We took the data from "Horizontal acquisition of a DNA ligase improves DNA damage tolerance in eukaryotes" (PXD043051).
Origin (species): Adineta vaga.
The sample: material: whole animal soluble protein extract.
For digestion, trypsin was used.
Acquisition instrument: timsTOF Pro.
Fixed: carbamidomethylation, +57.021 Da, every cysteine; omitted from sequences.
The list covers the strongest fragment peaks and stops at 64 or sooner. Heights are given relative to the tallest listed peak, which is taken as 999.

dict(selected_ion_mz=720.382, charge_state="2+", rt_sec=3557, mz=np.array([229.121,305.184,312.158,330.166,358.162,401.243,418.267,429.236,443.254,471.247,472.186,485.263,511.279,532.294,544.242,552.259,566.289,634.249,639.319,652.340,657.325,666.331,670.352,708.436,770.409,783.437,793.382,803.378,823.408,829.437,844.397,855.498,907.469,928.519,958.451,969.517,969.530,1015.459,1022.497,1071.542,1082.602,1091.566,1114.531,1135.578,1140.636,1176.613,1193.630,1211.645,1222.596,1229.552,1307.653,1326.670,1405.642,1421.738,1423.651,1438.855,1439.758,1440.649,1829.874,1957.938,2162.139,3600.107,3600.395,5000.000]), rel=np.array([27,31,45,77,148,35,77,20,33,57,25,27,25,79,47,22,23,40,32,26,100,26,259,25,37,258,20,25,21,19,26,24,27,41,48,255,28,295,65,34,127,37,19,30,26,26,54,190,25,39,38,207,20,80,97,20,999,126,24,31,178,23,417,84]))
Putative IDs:
1. IDELWLHDISAK (confident)
Modifications: none | Formula: C66H102N16O20 | Calculated monoisotopic mass: 1438.7456 Da | Matched intensity: 60% | Bonds covered: 9 of 11 | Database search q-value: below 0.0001 | Residues whose order the peaks leave open: S10-K12
Peak assignments: b2 = 229.121, y3 = 305.184, a3 = 330.166, b3 = 358.162, y4-NH3 = 401.243, y4 = 418.267, a4 = 443.254, b4 = 471.247, y8(2+) = 485.263, int. DELW = 544.242, int. WLHD = 552.259, b5-H2O = 639.319, y6-H2O = 652.340, b5 = 657.325, y6 = 670.352, b6 = 770.409, y7 = 783.437, b7 = 907.469, y8 = 969.517, b8 = 1022.497, y9 = 1082.602, b9 = 1135.578, y10-H2O = 1193.630, y10 = 1211.645, y11 = 1326.670, precursor = 1439.758